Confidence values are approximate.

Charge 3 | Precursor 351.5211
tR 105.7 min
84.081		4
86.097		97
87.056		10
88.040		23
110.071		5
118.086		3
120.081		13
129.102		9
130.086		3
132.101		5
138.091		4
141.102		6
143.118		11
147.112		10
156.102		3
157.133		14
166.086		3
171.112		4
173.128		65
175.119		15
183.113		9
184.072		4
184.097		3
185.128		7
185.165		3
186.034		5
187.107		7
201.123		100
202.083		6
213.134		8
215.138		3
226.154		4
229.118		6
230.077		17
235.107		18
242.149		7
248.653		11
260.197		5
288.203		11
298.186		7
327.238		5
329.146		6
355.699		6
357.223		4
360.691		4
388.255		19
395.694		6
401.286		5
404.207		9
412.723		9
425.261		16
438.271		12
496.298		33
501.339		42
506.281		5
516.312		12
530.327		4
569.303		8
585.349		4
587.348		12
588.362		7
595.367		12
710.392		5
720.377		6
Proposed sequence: DLNDVAHLR 0.99
Modified residues: none
Chemical formula: C44H73N15O15
Calculated monoisotopic mass: 1051.5411 Da
Mass error: +0.4 ppm
Share of listed intensity explained: 53%
Neutral mass: 1051.541 Da
Stretches of unproven order: D1-L2
Labelled peaks:
84.081		4 <unknown>
86.097		97 <immonium L/I>
87.056		10 <immonium N>
88.040		23 <a1>
110.071		5 <immonium H>
118.086		3 <unknown>
120.081		13 <unknown>
129.102		9 <unknown>
130.086		3 <unknown>
132.101		5 <unknown>
138.091		4 <unknown>
141.102		6 <unknown>
143.118		11 <internal VA-CO>
147.112		10 <unknown>
156.102		3 <unknown>
157.133		14 <unknown>
166.086		3 <unknown>
171.112		4 <internal VA>
173.128		65 <unknown>
175.119		15 <y1>
183.113		9 <unknown>
184.072		4 <unknown>
184.097		3 <unknown>
185.128		7 <unknown>
185.165		3 <unknown>
186.034		5 <unknown>
187.107		7 <unknown>
201.123		100 <a2>
202.083		6 <internal ND-CO>
213.134		8 <y3++>
215.138		3 <unknown>
226.154		4 <unknown>
229.118		6 <b2>
230.077		17 <internal ND>
235.107		18 <unknown>
242.149		7 <unknown>
248.653		11 <y4++>
260.197		5 <unknown>
288.203		11 <y2>
298.186		7 <y5++>
327.238		5 <unknown>
329.146		6 <internal NDV>
355.699		6 <y6++>
357.223		4 <unknown>
360.691		4 <unknown>
388.255		19 <unknown>
395.694		6 <unknown>
401.286		5 <unknown>
404.207		9 <y7-NH3++>
412.723		9 <y7++>
425.261		16 <y3>
438.271		12 <unknown>
496.298		33 <y4>
501.339		42 <unknown>
506.281		5 <unknown>
516.312		12 <unknown>
530.327		4 <unknown>
569.303		8 <unknown>
585.349		4 <unknown>
587.348		12 <unknown>
588.362		7 <unknown>
595.367		12 <y5>
710.392		5 <y6>
720.377		6 <unknown>

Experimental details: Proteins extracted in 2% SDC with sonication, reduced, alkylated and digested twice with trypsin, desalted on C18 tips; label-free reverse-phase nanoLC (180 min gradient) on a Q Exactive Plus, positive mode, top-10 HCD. Sample conditions: organism: Synechococcus; treatment: cyanophage infection. The peptides result from digestion with trypsin. Ions fragmented via HCD.